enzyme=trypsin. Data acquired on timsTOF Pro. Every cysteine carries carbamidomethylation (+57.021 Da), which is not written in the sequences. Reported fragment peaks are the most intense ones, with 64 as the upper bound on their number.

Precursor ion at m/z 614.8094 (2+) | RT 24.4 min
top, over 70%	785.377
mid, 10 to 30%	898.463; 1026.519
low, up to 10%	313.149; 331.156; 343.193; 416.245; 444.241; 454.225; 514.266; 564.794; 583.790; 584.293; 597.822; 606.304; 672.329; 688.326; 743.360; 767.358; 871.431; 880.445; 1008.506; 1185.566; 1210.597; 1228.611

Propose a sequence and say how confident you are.
#1 TTQIPSFGSYK	0.99

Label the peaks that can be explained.
454.23 (y4) | 688.33 (y6) | 785.38 (y7) | 898.46 (y8) | 1026.52 (y9) | 331.16 (b3) | 444.24 (b4) | 767.36 (y7-H2O) | 880.45 (y8-H2O) | 1008.51 (y9-H2O) | 313.15 (b3-H2O) | 416.25 (a4) | 606.30 (precursor-NH3++) | 1228.61 (precursor) | 343.19 (int. TQI)

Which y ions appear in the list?
y4, y6, y7, y8 and y9.